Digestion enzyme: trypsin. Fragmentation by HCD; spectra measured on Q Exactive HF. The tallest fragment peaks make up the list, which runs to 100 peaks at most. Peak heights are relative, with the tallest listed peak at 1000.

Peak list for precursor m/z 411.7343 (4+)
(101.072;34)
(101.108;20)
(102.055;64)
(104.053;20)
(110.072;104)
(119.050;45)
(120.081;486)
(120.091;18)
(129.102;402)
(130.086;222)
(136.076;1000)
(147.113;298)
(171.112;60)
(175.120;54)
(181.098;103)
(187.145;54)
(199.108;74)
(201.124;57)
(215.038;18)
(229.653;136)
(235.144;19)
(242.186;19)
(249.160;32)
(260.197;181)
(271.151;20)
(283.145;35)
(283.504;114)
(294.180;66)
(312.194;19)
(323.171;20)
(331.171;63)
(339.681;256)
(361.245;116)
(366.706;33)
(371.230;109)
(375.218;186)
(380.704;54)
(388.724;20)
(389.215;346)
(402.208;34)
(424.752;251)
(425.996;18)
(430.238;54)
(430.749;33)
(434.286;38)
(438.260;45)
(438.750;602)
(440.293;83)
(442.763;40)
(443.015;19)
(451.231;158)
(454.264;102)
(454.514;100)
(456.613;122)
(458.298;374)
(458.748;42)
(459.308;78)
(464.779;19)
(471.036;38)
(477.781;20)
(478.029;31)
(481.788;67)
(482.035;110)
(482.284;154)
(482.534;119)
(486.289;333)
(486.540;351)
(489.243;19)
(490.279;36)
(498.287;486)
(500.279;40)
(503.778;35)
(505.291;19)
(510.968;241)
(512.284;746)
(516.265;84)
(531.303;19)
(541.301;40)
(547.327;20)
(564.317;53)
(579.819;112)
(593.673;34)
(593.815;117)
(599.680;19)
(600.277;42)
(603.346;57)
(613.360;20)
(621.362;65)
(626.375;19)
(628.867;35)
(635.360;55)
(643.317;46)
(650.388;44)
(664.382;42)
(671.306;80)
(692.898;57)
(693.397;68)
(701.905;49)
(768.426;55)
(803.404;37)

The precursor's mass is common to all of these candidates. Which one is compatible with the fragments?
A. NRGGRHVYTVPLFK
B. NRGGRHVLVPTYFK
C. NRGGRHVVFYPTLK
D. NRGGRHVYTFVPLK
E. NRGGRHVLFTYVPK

C
Ion types: b and y; matched: 6 for A, 6 for B, 14 for C, 6 for D and 5 for E.

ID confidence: 99%
Assignments: 101.11 Imm-K; 110.07 Imm-H; 120.08 Imm-F; 129.10 y1-H2O; 130.09 y1-NH3; 136.08 Imm-Y; 147.11 y1; 171.11 internal PT-CO; 181.10 internal PT-H2O; 199.11 internal PT; 229.65 y4^2; 242.19 y2-H2O; 260.20 y2; 271.15 b2; 294.18 internal PTL-H2O; 312.19 internal PTL; 331.17 b6-NH3^2; 339.68 b6^2; 361.25 y3; 380.70 b7-NH3^2; 389.22 b7^2; 430.24 b8-NH3^2; 438.75 b8^2; 458.30 y4; 512.28 b9^2; 541.30 b5; 593.82 b10^2; 603.35 y5-H2O; 621.36 y5; 768.43 y6